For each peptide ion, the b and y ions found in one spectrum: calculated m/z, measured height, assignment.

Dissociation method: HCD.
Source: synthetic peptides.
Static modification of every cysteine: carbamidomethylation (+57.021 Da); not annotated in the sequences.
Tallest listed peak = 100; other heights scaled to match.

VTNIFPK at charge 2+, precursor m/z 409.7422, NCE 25
147.1128:5.0% = y1
201.1234:37.0% = b2
244.1656:60.0% = y2
315.1663:5.0% = b3
360.2080:6.0% = y6++
391.2340:27.0% = y3
428.2504:2.0% = b4
504.3181:12.0% = y4
618.3610:92.0% = y5
719.4086:100.0% = y6

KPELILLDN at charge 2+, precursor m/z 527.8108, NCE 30
133.0608:97.0% = y1
226.1550:10.0% = b2
248.0877:80.0% = y2
347.7285:3.0% = b6++
355.1976:5.0% = b3
361.1718:11.0% = y3
468.2816:17.0% = b4
474.2558:6.0% = y4
581.3657:63.0% = b5
694.4498:100.0% = b6
807.5339:65.0% = b7
922.5608:53.0% = b8

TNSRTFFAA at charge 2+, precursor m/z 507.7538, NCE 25
161.0921:52.0% = y2
216.0979:12.0% = b2
308.1605:7.0% = y3
354.1772:6.0% = b6++
427.7114:24.0% = b7++
459.2310:4.0% = b4
463.2299:27.0% = b8++
560.2787:4.0% = b5
707.3471:40.0% = b6
712.3777:3.0% = y6
799.4097:27.0% = y7
854.4155:100.0% = b7
913.4526:4.0% = y8
925.4526:24.0% = b8

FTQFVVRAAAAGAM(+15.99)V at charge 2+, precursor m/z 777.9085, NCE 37
118.0863:3.0% = y1
249.1234:18.0% = b2
265.1216:100.0% = y2
336.1588:11.0% = y3
377.1819:35.0% = b3
393.1802:7.0% = y4
439.7478:3.0% = b7++
464.2173:6.0% = y5
475.2664:5.0% = b8++
510.7849:4.0% = b9++
524.2504:19.0% = b4
535.2545:2.0% = y6
546.3035:5.0% = b10++
610.3328:3.0% = b12++
623.3188:10.0% = b5
722.3872:3.0% = b6
833.4298:14.0% = y9
878.4883:23.0% = b7
932.4982:21.0% = y10
949.5254:12.0% = b8
1020.5625:21.0% = b9
1031.5667:10.0% = y11
1091.5996:32.0% = b10
1162.6367:23.0% = b11
1178.6350:10.0% = y12
1219.6582:32.0% = b12
1290.6953:28.0% = b13
1306.6936:3.0% = y13

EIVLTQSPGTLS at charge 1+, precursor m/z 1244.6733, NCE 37
219.1339:8.0% = y2
243.1339:100.0% = b2
320.1816:3.0% = y3
342.2024:69.0% = b3
377.2031:2.0% = y4
455.2864:12.0% = b4
474.2558:55.0% = y5
556.3341:4.0% = b5
561.2878:10.0% = y6
684.3926:1.0% = b6

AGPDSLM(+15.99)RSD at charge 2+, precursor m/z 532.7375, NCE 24
129.0659:2.0% = b2
221.0768:2.0% = y2
226.1186:2.0% = b3
341.1456:7.0% = b4
377.1779:6.0% = y3
422.7027:3.0% = b8++
428.1776:3.0% = b5
466.2187:8.0% = b9++
468.7082:100.0% = y8++
497.2189:26.0% = y9++
524.2133:19.0% = y4
541.2617:2.0% = b6
637.2974:9.0% = y5
688.2971:2.0% = b7
724.3294:14.0% = y6
839.3564:6.0% = y7
844.3982:2.0% = b8
936.4091:3.0% = y8

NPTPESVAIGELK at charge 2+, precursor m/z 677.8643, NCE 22
147.1128:4.0% = y1
212.1030:66.0% = b2
260.1969:8.0% = y2
313.1506:36.0% = b3
389.2395:1.0% = y3
446.2609:10.0% = y4
521.7926:20.0% = y10++
539.2460:2.0% = b5
559.3450:4.0% = y5
572.3164:55.0% = y11++
620.8428:28.0% = y12++
630.3821:10.0% = y6
725.3464:2.0% = b7
729.4505:2.0% = y7
796.3835:1.0% = b8
816.4825:5.0% = y8
909.4677:2.0% = b9
945.5251:3.0% = y9
966.4891:2.0% = b10
1042.5779:100.0% = y10
1095.5317:3.0% = b11
1143.6256:9.0% = y11

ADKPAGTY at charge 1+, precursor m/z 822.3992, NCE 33
182.0812:7.0% = y1
283.1288:4.0% = y2
315.1663:3.0% = b3
340.1503:5.0% = y3
412.2191:12.0% = b4
483.2562:9.0% = b5
508.2402:100.0% = y5
540.2776:8.0% = b6
636.3351:16.0% = y6
641.3253:12.0% = b7
751.3621:4.0% = y7

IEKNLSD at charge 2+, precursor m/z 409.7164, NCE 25
134.0448:31.0% = y1
221.0768:20.0% = y2
243.1339:28.0% = b2
343.1976:12.0% = b6++
485.2718:10.0% = b4
576.2988:97.0% = y5
598.3559:12.0% = b5
685.3879:11.0% = b6
705.3414:100.0% = y6

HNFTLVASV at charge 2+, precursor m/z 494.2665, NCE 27
118.0863:37.0% = y1
205.1183:88.0% = y2
252.1091:7.0% = b2
276.1554:13.0% = y3
356.6925:23.0% = b6++
392.2110:13.0% = b7++
399.1775:7.0% = b3
435.7271:5.0% = b8++
500.2252:10.0% = b4
613.3093:73.0% = b5
712.3777:100.0% = b6
783.4148:71.0% = b7
870.4468:18.0% = b8

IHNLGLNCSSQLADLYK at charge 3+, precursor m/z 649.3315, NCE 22
147.1128:29.6% = y1
251.1503:14.8% = b2
310.1761:25.9% = y2
365.1932:3.7% = b3
381.7165:14.8% = b7++
423.2602:14.8% = y3
425.7371:11.1% = y7++
461.7318:37.0% = b8++
469.2531:18.5% = y8++
478.2773:11.1% = b4
505.2478:25.9% = b9++
512.7691:3.7% = y9++
535.2987:18.5% = b5
538.2871:33.3% = y4
548.7639:18.5% = b10++
592.7844:37.0% = y10++
609.3243:100.0% = y5
612.7932:33.3% = b11++
648.3828:44.4% = b6
669.3351:40.7% = b12++
704.8537:3.7% = b13++
722.4083:81.5% = y6
734.8586:11.1% = y13++
762.4257:37.0% = b7
818.9092:14.8% = b15++
850.4669:48.1% = y7
900.4409:7.4% = b16++
922.4564:11.1% = b8
937.4989:77.8% = y8
1009.4884:11.1% = b9
1024.5310:55.6% = y9
1184.5616:11.1% = y10

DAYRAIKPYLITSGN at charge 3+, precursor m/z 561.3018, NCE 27
133.0608:50.0% = y1
187.0713:5.0% = b2
190.0822:9.0% = y2
277.1143:9.0% = y3
350.1347:3.0% = b3
378.1619:5.0% = y4
506.2358:8.0% = b4
539.7877:11.0% = b9++
577.2729:6.0% = b5
596.3297:54.0% = b10++
652.8717:58.0% = b11++
690.3569:100.0% = b6
703.3956:34.0% = b12++
746.9116:11.0% = b13++
775.4223:33.0% = b14++
818.4519:21.0% = b7